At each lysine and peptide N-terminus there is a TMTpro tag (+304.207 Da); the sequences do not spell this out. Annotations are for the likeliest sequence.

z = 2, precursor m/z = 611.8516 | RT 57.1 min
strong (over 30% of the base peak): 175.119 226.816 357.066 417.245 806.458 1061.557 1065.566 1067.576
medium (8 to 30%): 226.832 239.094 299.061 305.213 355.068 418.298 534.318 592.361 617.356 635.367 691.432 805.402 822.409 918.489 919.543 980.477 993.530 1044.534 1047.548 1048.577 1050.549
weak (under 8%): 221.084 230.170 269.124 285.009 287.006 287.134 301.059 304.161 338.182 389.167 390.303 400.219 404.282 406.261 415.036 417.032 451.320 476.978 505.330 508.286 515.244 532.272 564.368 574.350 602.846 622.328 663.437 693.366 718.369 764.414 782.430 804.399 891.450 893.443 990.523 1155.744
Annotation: y1 +R = 175.119 | y2 +E = 304.161 | y3 +L = 417.245 | y4 +D = 532.272 | y6 +SV = 718.369 | y7 +S = 805.402 | b1 +L = 418.298 | b2 +S = 505.330 | b3 +S = 592.361 | b4 +V = 691.432 | b5 +D = 806.458 | b6 +L = 919.543 | b7 +E = 1048.577 | y2-NH3 = 287.134 | y3-NH3 = 400.219 | y4-NH3 = 515.244 | b3-H2O = 574.350 | a1 = 390.303 | a3 = 564.368 | a4 = 663.437 | precursor-H2O(2+) = 602.846 | int. SSVD = 389.167 | intact tag = 305.213
Leading candidate: LSSVDLER (very strong, 99%)
Molecular formula: C46[13C]7H92N12[15N]2O18
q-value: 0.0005
Residues whose order the peaks leave open: none
Apparently also in the isolation window: TQTFASAEANAVYR, charge 3, m/z 611.65; its peaks: y2 = 338.182 | y4 = 508.286 | b2 = 534.318 | y5 = 622.328 | b3 = 635.367 | y6 = 693.366 | b4 = 782.430 | y7 = 822.409 | y8 = 893.443 | y9 = 980.477

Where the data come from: The peptides come from proteins digested with trypsin. Spectrometer: Orbitrap Fusion Lumos.